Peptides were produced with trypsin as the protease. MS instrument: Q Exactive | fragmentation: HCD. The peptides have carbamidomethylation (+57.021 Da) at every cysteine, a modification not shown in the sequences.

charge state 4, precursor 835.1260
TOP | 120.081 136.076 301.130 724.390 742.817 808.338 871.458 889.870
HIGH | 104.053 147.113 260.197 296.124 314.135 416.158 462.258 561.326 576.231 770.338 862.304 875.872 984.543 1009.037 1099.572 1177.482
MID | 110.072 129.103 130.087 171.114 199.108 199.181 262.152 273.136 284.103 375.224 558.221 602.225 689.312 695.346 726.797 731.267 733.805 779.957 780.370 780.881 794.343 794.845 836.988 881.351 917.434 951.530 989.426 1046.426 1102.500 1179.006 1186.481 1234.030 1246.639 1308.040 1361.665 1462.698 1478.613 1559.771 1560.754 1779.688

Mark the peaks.
ion	m/z
y1	147.11
y2	260.20
y3	375.22
y4	462.26
y5	561.33
y6	724.39
y7	871.46
y8	984.54
y9	1099.57
y10	1246.64
y11	1361.67
y13	1559.77
b2	301.13
b3	416.16
b5	602.23
b6	731.27
b7	862.30
b13^2	742.82
b14^2	808.34
b15^2	889.87
b18^2	1046.43
b20^2	1177.48
b21^2	1234.03
y1-18	129.10
y1-17	130.09
b13-18^2	733.81
b15-17^2	881.35
a2	273.14
PT-28 internal	171.11
PT internal	199.11
PTN(+0.98)-18 internal	296.12
PTN(+0.98) internal	314.14
PTN(+0.98)FD internal	576.23
PTN(+0.98)FDL internal	689.31
immonium M	104.05
immonium H	110.07
immonium F	120.08
immonium Y	136.08

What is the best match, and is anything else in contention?
- YHN(+0.98)GEEMPARPSNMYPTN(+0.98)FDLFYVSDIK, probability 99%

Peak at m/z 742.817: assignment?
That peak, m/z 742.817, is b13^2: the first 13 residues (YHNGEEMPARPSN), charge 2+.